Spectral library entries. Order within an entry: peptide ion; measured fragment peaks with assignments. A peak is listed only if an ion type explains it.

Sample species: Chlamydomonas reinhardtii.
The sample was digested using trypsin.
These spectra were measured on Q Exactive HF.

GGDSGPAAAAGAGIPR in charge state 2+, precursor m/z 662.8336
158.093:0.02 [y1-NH3]
175.119:0.16 [y1]
214.118:0.04 [internal AAA]
240.134:0.10 [internal PAA]
255.144:0.07 [y2-NH3]
272.171:0.16 [y2]
297.156:0.04 [internal GPAA]
299.173:0.03 [internal GAGI]
311.173:0.08 [internal PAAA]
570.333:0.19 [y6]
641.368:0.58 [y7]
712.410:1.00 [y8]
783.448:0.73 [y9]
951.536:0.55 [y11]
1008.563:0.26 [y12]
How sure: 99%

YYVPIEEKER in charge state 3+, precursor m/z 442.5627
136.076:0.27 [immonium Y]
158.093:0.02 [y1-NH3]
175.119:0.11 [y1]
299.138:0.14 [a2]
304.162:0.02 [y2]
402.216:0.04 [y6²⁺]
432.259:0.04 [y3]
500.274:0.04 [y8²⁺]
561.293:0.17 [y4]
672.341:0.10 [y5-H2O]
690.346:0.85 [y5]
803.428:0.50 [y6]
900.479:1.00 [y7]
How sure: 99%

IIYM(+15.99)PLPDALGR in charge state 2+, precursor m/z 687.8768
136.076:0.05 [immonium Y]
171.113:0.01 [internal LG]
175.119:0.15 [y1]
199.181:0.05 [a2]
227.175:0.11 [b2]
390.241:0.08 [b3]
416.259:0.05 [y4]
628.340:0.20 [y6]
838.484:1.00 [y8]
How sure: 99%